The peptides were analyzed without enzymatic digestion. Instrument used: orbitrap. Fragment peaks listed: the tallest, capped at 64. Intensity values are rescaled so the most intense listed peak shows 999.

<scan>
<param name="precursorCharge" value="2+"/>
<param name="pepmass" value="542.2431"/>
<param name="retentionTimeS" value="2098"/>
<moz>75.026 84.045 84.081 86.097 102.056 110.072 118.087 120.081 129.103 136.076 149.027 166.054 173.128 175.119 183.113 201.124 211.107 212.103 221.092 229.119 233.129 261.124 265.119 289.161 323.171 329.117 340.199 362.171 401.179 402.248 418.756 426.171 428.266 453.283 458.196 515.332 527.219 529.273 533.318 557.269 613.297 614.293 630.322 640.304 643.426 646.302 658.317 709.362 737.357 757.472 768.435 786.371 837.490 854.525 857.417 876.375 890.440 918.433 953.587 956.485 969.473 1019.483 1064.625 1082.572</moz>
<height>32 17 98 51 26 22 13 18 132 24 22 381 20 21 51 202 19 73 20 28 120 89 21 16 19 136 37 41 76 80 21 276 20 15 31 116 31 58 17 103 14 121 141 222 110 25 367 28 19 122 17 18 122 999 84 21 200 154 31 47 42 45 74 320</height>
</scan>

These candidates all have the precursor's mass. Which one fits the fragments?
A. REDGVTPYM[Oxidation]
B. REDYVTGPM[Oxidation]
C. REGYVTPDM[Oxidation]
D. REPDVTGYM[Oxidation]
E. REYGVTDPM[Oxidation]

Best fit: A

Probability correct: 99%
Matched peaks:
84.045,immonium E-H2O
102.056,immonium E
136.076,immonium Y
166.054,y1
221.092,b4-NH3^2+
265.119,y2-CH4SO
329.117,y2
362.171,y3-CH4SO
401.179,b3
426.171,y3
458.196,b4
527.219,y4
529.273,a5
557.269,b5
630.322,a6
640.304,b6-H2O
658.317,b6
737.357,b7-H2O
890.440,a8
918.433,b8
Probable co-eluting peptide: EVPNKIINR (2+, m/z 541.82): y1 175.119, b2 229.119, y2 289.161, y3 402.248, y4 515.332, y5 643.426, y6 757.472, y7 854.525, y8 953.587